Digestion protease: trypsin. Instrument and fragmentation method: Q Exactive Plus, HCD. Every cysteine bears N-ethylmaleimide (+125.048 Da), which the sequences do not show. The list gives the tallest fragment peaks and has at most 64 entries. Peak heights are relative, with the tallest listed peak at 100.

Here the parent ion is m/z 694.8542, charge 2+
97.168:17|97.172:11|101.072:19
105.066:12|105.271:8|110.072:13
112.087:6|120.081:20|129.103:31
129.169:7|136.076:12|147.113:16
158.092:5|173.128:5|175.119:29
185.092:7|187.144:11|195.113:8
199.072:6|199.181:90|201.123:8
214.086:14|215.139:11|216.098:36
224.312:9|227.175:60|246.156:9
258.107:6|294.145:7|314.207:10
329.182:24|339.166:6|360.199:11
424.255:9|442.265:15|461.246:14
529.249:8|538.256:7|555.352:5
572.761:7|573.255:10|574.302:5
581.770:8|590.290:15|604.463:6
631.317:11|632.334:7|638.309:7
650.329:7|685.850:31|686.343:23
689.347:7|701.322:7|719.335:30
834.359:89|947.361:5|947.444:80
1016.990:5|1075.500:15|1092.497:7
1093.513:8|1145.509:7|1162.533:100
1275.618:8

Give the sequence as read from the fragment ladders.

The neutral mass calculated from the precursor m/z 694.8542 and charge 2+ is 1387.694 Da.

y ladder (C-terminus first), start = water + proton (19.018):
y1 175.119: +156.101 = R
y2 246.156: +71.037 = A
y3 360.199: +114.043 = N
y4 461.246: +101.047 = T
y5 590.290: +129.044 = E
y6 719.335: +129.045 = E
y7 834.359: +115.024 = D
y8 947.444: +113.085 = L/I
y9 1075.500: +128.056 = Q
y10 1162.533: +87.033 = S
y11 1275.618: +113.085 = L/I
Step from the last y ion to MH+: 113.08 = L/I

The b series goes from the N-terminus, and its starting value is a proton (1.007):
b2 227.175: +226.168 = maybe L/I + L/I
b3 314.207: +87.032 = S
b4 442.265: +128.058 = Q
b5 555.352: +113.087 = L/I

The matching peptide is ILSQLDEETNAR; 1387.694 Da is its calculated mass. Caveat: nothing in these steps tells L from I.

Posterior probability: 0.99
Annotation:
y10 1162.533
a2 199.181
y7 834.359
y8 947.444
b2 227.175
SQ internal 216.098
precursor-H2O 2+ 685.850
y6 719.335
y1 175.119
LSQ internal 329.182
precursor-NH3 2+ 686.343
immonium Q 101.072
y9 1075.500
y5 590.290
b4 442.265
y4 461.246
y3 360.199
b3 314.207
b4-H2O 424.255
y2 246.156
y11 1275.618
LS internal 201.123
y9-H2O 2+ 529.249
y10 2+ 581.770
y11 2+ 638.309
y6-H2O 701.322
y10-NH3 1145.509
y10-H2O 2+ 572.761
y9 2+ 538.256
immonium R-NH3 112.087
y1-NH3 158.092
b5 555.352
LS-CO internal 173.128